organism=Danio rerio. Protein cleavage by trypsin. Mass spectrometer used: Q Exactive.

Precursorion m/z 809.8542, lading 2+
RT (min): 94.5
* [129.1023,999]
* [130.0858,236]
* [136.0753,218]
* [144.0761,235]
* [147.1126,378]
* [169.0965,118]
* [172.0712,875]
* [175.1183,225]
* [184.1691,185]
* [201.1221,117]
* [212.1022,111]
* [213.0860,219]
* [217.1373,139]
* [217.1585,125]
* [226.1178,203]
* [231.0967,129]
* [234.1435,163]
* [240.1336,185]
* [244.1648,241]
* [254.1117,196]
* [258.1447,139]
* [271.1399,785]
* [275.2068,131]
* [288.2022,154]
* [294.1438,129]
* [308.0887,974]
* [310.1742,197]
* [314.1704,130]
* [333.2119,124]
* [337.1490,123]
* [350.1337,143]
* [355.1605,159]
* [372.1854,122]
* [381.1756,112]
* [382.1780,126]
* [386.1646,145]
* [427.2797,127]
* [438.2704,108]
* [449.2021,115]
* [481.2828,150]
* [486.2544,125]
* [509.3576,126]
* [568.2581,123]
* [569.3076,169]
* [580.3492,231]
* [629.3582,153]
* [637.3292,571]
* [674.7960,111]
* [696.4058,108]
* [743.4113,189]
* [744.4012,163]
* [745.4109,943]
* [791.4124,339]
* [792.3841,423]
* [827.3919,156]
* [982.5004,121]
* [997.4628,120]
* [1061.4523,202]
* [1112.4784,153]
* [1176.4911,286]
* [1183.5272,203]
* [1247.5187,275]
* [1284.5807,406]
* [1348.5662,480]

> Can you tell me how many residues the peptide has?
Peptide length = 14 residues.

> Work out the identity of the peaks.
129.1023 -> y1-H2O, 130.0858 -> y1-NH3, 136.0753 -> Y immonium, 144.0761 -> a2, 147.1126 -> y1, 172.0712 -> b2, 240.1336 -> internal-GVT-H2O, 254.1117 -> b3-NH3, 258.1447 -> internal-GVT, 271.1399 -> b3, 275.2068 -> y2, 355.1605 -> b4-NH3, 372.1854 -> b4, 438.2704 -> y3, 569.3076 -> y4, 674.7960 -> y11^2+, 827.3919 -> y6, 997.4628 -> y8-CH4SO, 1061.4523 -> y8, 1176.4911 -> y9, 1183.5272 -> y10-CH4SO, 1247.5187 -> y10, 1284.5807 -> y11-CH4SO, 1348.5662 -> y11

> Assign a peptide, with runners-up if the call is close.
NGVTADSM(ox)EEMYKK (confidence 90%)